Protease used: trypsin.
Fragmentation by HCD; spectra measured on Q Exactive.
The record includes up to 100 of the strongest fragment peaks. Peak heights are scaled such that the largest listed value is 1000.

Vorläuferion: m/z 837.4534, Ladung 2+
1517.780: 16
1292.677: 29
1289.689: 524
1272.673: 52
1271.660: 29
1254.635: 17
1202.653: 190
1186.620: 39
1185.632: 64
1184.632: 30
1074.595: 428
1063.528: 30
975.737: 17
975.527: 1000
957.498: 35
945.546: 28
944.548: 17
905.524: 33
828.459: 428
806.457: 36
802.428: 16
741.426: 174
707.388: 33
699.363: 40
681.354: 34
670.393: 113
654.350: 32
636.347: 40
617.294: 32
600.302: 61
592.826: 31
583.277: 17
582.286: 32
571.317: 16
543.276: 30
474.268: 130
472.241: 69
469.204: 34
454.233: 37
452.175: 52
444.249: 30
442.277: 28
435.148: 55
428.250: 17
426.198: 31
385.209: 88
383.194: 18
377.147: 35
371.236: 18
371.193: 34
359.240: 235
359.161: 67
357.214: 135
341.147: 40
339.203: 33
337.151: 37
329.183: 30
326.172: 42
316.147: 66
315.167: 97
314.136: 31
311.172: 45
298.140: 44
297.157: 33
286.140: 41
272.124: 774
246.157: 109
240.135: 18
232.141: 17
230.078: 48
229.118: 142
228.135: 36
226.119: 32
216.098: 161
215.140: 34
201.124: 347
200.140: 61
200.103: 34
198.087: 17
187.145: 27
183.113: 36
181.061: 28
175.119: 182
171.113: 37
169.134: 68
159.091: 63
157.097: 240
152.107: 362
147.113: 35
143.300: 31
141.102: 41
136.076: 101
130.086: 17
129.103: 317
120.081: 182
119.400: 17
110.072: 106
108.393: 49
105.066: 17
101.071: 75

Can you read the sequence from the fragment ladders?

With a charge of 2+, the precursor at m/z 837.4534 amounts to 1672.892 Da as a neutral molecule.

y fragments, read from the C-terminus, starting with one water and one proton (19.018):
y1 175.119: +156.101 = R
y2 246.157: +71.038 = A
y3 359.240: +113.083 = L/I
y4 474.268: +115.028 = D
y ion 670.393: +196.125 = a gap consistent with P + V
y ion 741.426: +71.033 = A
y ion 828.459: +87.033 = S
y ion 975.527: +147.068 = F
y ion 1074.595: +99.068 = V
y ion 1202.653: +128.058 = Q
y ion 1289.689: +87.036 = S
Subtracting the last y ion from MH+: 384.21 = a stretch of undetermined residues

b ladder from the N-terminus, baseline proton = 1.007:
b ion 157.097: +156.090 = a gap consistent with R, or G + V
b ion 272.124: +115.027 = D
b ion 385.209: +113.085 = L/I
b ion 472.241: +87.032 = S
b ion 600.302: +128.061 = Q
b ion 699.363: +99.061 = V

Sequence with mass gaps: <156.090>DLSQVFSA<196.125>DLAR. Each L may be isoleucine.

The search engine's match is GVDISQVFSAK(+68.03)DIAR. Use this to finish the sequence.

156.090 = GV (calculated 156.090)
196.125 = K(+68.03) (calculated 196.121)
Its calculated mass is 1672.878 Da, and the precursor gives 1672.892.

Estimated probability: 0.90
Interpreted peaks:
  975.527 y8
  272.124 b3
  1289.689 y11
  1074.595 y9
  828.459 y7
  201.124 internal IS
  129.103 a2
  157.097 b2
  359.240 y3
  1202.653 y10
  175.119 y1
  120.081 imm F
  741.426 y6
  216.098 internal SQ
  229.118 internal DI
  357.214 a4
  474.268 y4
  670.393 y5
  246.157 y2
  315.167 internal SQV
  385.209 b4
  101.071 imm Q
  472.241 b5
  1185.632 y10-NH3
  600.302 b6
  200.140 internal QV-CO
  311.172 internal ISQ-H2O
  636.347 y11-H2O^2
  699.363 b7
  454.233 b5-H2O
  183.113 internal IS-H2O
  228.135 internal QV
  681.354 b7-H2O
  297.157 internal SQV-H2O
  582.286 b6-H2O
  592.826 y10-H2O^2
  444.249 a5
  329.183 internal ISQ
  383.194 internal AK(+68.03)D
  198.087 internal SQ-H2O
  583.277 b6-NH3
  428.250 internal ISQV